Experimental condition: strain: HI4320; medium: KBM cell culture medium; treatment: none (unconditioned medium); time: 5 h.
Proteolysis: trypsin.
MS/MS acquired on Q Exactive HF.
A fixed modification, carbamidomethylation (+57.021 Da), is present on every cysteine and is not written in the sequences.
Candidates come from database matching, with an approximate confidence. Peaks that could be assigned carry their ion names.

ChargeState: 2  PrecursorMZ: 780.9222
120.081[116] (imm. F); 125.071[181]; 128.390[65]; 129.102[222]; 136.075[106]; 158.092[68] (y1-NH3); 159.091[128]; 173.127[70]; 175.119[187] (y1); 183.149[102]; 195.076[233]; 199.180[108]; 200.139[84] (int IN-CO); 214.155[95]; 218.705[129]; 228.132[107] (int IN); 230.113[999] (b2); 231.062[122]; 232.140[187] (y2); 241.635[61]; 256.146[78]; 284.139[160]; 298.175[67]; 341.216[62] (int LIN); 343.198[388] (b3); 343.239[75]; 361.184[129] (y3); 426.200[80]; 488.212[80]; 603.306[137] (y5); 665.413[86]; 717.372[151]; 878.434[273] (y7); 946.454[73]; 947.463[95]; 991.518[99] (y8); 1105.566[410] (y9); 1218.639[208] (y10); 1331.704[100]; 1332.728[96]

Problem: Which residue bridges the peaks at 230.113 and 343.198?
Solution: It works out to 113.085, which fits leucine or isoleucine (L/I) (residue mass 113.084).

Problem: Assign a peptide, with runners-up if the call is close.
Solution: TQLINLFQIEEGR
Est. probability: 99%
Could also be: none

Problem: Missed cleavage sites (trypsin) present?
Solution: The peptide contains none.